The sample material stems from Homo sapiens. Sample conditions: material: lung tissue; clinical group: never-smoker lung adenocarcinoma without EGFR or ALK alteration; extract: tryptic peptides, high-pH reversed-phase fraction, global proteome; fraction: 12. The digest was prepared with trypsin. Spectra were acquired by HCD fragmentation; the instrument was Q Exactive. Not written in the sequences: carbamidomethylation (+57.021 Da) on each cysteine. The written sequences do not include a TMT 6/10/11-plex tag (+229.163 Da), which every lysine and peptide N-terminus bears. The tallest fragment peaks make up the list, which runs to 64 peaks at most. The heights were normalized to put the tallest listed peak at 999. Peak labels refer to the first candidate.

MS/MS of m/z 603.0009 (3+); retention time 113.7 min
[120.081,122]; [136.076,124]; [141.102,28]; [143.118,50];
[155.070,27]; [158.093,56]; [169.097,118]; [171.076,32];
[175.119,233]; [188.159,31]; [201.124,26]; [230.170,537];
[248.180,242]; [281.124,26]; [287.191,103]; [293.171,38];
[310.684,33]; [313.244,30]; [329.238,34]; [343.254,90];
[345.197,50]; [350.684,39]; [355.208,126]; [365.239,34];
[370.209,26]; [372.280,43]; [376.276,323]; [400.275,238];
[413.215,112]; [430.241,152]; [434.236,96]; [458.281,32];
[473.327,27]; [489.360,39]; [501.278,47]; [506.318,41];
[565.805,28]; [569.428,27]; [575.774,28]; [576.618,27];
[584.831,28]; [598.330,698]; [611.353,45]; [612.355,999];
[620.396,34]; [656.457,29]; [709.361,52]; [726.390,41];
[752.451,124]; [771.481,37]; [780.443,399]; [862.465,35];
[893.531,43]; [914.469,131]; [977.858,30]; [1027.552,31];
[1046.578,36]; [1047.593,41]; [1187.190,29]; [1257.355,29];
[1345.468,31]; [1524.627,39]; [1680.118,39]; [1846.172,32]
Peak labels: 612.36 (b4), 598.33 (y6), 230.17 (intact tag), 780.44 (b6), 400.28 (b2), 175.12 (y1), 430.24 (y4), 914.47 (y9), 752.45 (a6), 169.10 (internal-PA), 413.22 (y4-NH3), 287.19 (b1), 158.09 (y1-NH3), 709.36 (y7-NH3), 501.28 (y5), 372.28 (a2), 893.53 (b7), 726.39 (y7), 1027.55 (y10), 141.10 (internal-PA-CO), 201.12 (internal-LS)
Candidate: GLPDPALSTQPAPASR (99%)
PTMs: only the fixed ones
Share of listed intensity explained: 64%
Cleavages seen: 10 of 15
Taxon: Homo sapiens
Order not shown by the fragments: P3-D4, P5-A6, S8-T9, P13-S15